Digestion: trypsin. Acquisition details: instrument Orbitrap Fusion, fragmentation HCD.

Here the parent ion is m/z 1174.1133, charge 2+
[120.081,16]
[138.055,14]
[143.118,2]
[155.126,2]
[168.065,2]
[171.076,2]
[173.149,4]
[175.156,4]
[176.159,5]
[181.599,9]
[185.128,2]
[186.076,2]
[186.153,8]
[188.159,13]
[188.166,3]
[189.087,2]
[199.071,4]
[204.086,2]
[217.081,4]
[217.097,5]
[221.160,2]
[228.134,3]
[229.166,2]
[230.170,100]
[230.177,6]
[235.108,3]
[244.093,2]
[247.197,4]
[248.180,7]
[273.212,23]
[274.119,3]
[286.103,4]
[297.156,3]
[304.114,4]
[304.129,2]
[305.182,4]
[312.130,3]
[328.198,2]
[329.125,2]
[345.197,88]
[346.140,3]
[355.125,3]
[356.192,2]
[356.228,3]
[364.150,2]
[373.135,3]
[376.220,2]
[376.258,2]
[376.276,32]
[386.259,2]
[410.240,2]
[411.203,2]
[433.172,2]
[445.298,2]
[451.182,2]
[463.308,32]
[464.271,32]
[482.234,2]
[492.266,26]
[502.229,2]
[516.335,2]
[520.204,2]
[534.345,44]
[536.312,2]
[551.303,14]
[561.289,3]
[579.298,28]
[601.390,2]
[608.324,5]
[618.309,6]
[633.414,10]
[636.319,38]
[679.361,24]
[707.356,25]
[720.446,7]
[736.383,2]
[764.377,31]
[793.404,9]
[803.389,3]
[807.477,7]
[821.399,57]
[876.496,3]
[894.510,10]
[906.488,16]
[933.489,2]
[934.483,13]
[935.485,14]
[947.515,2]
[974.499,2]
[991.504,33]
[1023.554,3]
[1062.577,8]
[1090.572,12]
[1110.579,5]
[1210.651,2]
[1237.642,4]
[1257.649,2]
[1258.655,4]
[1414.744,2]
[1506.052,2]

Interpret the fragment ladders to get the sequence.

Given a precursor m/z of 1174.1133 and a charge of 2+, the neutral mass equals 2346.212 Da.

Stepping through the y ions from the C-terminus, beginning from water plus a proton (19.018):
y1 376.276: +357.258 = K(+229.16)
y2 463.308: +87.032 = S
y3 534.345: +71.037 = A
y4 633.414: +99.069 = V
y5 720.446: +87.032 = S
y6 807.477: +87.031 = S
y7 894.510: +87.033 = S
y8 1023.554: +129.044 = E
y9 1110.579: +87.025 = S
y10 1257.649: +147.070 = F
Gap between the last y ion and the whole peptide (MH+): 1089.57 = a gap that this step does not resolve

b ladder from the N-terminus, baseline proton = 1.007:
b1 345.197: +344.190 = D with the terminal +229.16
b2 492.266: +147.069 = F
b3 579.298: +87.032 = S
b4 636.319: +57.021 = G
b5 707.356: +71.037 = A
b6 764.377: +57.021 = G
b7 821.399: +57.022 = G
b8 934.483: +113.084 = L/I
b9 991.504: +57.021 = G
b10 1090.572: +99.068 = V
b11 1237.642: +147.070 = F

Peptide matched to the spectrum: [+229.1629]-DFSGAGGIGVFSESSSVASK[+229.1629], computed mass 2346.211 Da. These steps cannot tell L from I.

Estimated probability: 99%
Fragment assignments: 120.081: imm. F, 189.087: int SE-CO, 199.071: int SE-H2O, 217.081: int SE, 217.097: int FS-H2O, 228.134: int GGI, 230.170: intact tag, 235.108: int FS, 286.103: int SES-H2O, 304.114: int SES, 345.197: b(1), 346.140: int FSE-H2O, 364.150: int FSE, 376.276: y(1), 445.298: y(2)-H2O, 451.182: int FSES, 463.308: y(2), 464.271: a(2), 492.266: b(2), 516.335: y(3)-H2O, 534.345: y(3), 551.303: a(3), 561.289: b(3)-H2O, 579.298: b(3), 608.324: a(4), 618.309: b(4)-H2O, 633.414: y(4), 636.319: b(4), 679.361: a(5), 707.356: b(5), 720.446: y(5), 736.383: a(6), 764.377: b(6), 793.404: a(7), 803.389: b(7)-H2O, 807.477: y(6), 821.399: b(7), 876.496: y(7)-H2O, 894.510: y(7), 906.488: a(8), 934.483: b(8), 935.485: b(8) 13C, 991.504: b(9), 1023.554: y(8), 1062.577: a(10), 1090.572: b(10), 1110.579: y(9), 1237.642: b(11), 1257.649: y(10), 1258.655: y(10) 13C